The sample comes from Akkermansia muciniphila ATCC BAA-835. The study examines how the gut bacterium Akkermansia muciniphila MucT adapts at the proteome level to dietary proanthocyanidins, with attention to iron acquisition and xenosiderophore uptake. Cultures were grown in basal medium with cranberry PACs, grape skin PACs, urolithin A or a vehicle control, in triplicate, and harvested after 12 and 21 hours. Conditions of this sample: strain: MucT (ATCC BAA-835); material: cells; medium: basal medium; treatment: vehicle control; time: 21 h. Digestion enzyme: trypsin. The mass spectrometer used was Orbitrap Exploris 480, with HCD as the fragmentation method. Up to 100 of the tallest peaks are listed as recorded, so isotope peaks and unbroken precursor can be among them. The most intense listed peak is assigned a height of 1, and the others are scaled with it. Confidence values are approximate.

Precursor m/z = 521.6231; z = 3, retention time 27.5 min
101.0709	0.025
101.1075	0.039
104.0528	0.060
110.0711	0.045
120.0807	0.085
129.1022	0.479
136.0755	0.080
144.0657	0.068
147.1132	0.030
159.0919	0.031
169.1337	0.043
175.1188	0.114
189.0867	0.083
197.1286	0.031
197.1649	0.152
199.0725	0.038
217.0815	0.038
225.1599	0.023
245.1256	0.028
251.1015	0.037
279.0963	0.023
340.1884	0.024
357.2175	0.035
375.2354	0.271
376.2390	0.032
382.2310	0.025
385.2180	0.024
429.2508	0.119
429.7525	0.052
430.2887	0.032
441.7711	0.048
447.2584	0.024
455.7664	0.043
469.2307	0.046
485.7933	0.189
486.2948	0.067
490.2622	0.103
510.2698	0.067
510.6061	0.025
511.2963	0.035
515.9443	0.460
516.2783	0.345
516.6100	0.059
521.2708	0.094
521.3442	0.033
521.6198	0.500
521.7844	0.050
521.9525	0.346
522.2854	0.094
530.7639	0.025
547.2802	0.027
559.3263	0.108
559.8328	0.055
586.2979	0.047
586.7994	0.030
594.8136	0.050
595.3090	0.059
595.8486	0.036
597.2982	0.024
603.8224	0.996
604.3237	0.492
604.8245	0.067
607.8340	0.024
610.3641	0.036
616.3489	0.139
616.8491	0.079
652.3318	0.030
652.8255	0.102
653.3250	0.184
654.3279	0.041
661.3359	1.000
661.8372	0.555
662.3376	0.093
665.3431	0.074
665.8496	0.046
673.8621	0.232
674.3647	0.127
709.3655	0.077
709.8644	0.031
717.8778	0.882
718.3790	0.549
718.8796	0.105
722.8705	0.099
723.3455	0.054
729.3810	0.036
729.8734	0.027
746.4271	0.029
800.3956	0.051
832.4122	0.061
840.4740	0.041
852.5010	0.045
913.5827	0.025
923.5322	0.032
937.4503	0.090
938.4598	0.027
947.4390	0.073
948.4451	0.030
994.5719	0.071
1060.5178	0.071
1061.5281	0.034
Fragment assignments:
661.34	y_10^2
603.82	y_9^2
717.88	y_11^2
661.84	y_10^2 M+1
718.38	y_11^2 M+1
521.62	p^3
604.32	y_9^2 M+1
515.94	p-NH3^3
521.95	p^3 M+1
516.28	p-NH3^3 M+1
375.24	y_3
653.33	y_5
175.12	y_1
718.88	y_11^2 M+2
490.26	y_4
652.83	y_10-NH3^2
522.29	p^3 M+2
662.34	y_10^2 M+2
937.45	y_7
120.08	immonium F
136.08	immonium Y
709.37	y_11-NH3^2
604.82	y_9^2 M+2
516.61	p-NH3^3 M+2
595.31	y_9-NH3^2
800.40	y_6
594.81	b_9^2
586.30	b_9-NH3^2
469.23	y_7^2
110.07	immonium H
455.77	b_7^2
654.33	y_5 M+1
101.11	a_1
251.10	int. YD-CO
357.22	b_3
376.24	y_3 M+1
709.86	y_11-NH3^2 M+1
586.80	b_9-NH3^2 M+1
652.33	y_10-H2O^2
746.43	b_6-NH3
245.13	y_2-NH3
938.46	y_7 M+1
547.28	y_8^2
382.23	b_6^2
340.19	b_3-NH3
385.22	int. DLR
225.16	b_2-NH3
279.10	int. YD
ID: KIDLRHFYDLSR - firm, 99%
Bonds covered: 10 of 11
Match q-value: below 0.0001
Protein match: Molecular chaperone (Amuc_1789, B2UMQ1)
Species: Akkermansia muciniphila
Observed mass: 1561.847 Da
Probable second peptide in the scan: MDQPVAAEIVNLHK, 3+, precursor 522.28. Ions: y_1 147.11, y_4 511.30, y_5 610.36, y_8 923.53, y_9 994.57